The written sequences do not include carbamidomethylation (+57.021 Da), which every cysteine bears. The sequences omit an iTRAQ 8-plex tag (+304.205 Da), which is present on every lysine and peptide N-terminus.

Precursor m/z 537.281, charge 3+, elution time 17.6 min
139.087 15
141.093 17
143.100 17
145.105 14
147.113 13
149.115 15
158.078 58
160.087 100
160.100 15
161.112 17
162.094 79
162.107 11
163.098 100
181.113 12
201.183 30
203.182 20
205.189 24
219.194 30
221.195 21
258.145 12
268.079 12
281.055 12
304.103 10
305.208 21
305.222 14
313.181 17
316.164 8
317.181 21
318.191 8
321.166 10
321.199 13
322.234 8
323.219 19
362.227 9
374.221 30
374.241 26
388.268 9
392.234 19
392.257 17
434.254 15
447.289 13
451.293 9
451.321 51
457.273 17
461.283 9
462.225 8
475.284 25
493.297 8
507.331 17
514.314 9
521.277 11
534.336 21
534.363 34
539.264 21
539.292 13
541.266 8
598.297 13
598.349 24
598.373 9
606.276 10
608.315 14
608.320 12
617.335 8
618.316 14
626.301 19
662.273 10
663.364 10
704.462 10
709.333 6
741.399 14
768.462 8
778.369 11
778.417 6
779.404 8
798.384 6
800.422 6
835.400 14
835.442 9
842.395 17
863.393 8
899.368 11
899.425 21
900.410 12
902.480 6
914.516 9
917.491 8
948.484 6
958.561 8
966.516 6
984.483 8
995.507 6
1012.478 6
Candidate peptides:
1. SM(+15.99)STDGLM(+15.99)K - 0.90
Modified residues: oxidation on M2 and oxidation on M8
Calculated mass: 1608.8313 Da
Bonds covered: 5 of 8
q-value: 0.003
Species: Felis catus
Measured neutral mass: 1608.821 Da
Assignments: y1 = 451.32 | b2-64 = 475.28 | b2-18 = 521.28 | y2 = 598.35 | b3 = 626.30 | b4-64 = 663.36 | y4-64 = 704.46 | y4 = 768.46 | b5 = 842.40 | b6 = 899.43 | y6-18 = 966.52 | b7 = 1012.48

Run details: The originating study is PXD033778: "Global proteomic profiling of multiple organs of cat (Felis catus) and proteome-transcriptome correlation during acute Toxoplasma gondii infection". The sample was taken from Felis catus. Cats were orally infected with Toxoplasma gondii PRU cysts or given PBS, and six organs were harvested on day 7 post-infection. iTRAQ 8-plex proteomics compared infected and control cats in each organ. For digestion, trypsin was used. Note that the instrument was TripleTOF 5600.